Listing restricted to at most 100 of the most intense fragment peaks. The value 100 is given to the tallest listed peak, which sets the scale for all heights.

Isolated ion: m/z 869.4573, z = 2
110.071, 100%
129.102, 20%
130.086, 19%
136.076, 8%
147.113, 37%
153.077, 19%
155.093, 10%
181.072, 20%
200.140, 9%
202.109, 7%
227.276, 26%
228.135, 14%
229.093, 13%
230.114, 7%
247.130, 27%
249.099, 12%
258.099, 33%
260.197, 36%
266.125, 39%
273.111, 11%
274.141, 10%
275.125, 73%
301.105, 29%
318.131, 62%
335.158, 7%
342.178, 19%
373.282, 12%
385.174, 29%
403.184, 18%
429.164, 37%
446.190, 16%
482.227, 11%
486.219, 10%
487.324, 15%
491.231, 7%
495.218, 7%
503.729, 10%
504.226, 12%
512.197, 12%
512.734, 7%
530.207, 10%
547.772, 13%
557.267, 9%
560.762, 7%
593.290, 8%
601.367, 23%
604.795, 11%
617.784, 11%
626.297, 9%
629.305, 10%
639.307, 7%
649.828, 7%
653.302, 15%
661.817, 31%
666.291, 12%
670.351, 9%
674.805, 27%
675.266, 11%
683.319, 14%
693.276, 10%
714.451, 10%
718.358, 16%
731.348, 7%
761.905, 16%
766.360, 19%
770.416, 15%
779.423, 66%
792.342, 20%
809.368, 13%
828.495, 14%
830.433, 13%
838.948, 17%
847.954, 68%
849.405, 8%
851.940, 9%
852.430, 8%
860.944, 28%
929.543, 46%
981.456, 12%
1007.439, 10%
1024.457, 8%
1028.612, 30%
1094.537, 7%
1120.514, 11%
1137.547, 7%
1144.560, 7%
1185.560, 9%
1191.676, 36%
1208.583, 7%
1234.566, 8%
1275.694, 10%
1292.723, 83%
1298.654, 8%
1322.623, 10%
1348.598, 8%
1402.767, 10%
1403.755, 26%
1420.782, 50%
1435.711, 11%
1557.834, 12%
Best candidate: (+43.01)-HHQTYVTNLNNLIK
Confidence: weak, 60%
Ions assigned: 110.07: Imm-H; 129.10: y1-H2O; 130.09: y1-NH3; 136.08: Imm-Y; 147.11: y1; 153.08: a1; 181.07: b1; 200.14: int(NL-CO); 228.14: int(NL); 229.09: int(NN); 230.11: int(QT); 260.20: y2; 266.13: int(HQ); 318.13: b2; 342.18: int(NLN); 373.28: y3; 429.16: b3-NH3; 446.19: b3; 487.32: y4; 503.73: b8-H2O²⁺; 504.23: b8-NH3²⁺; 512.73: b8²⁺; 530.21: b4-NH3; 560.76: b9-NH3²⁺; 601.37: y5; 617.78: b10-NH3²⁺; 626.30: b10²⁺; 674.81: b11-NH3²⁺; 683.32: b11²⁺; 693.28: b5-NH3; 714.45: y6; 731.35: b12-NH3²⁺; 770.42: y13-H2O²⁺; 779.42: y13²⁺; 792.34: b6-NH3; 809.37: b6; 828.50: y7; 860.94: prec-NH3²⁺; 929.54: y8; 1007.44: b8-NH3; 1024.46: b8; 1028.61: y9; 1120.51: b9-NH3; 1137.55: b9; 1191.68: y10; 1234.57: b10-NH3; 1275.69: y11-NH3; 1292.72: y11; 1348.60: b11-NH3; 1402.77: y12-H2O; 1403.76: y12-NH3; 1420.78: y12; 1557.83: y13

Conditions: The digest was prepared with trypsin. Fragmentation mode: HCD.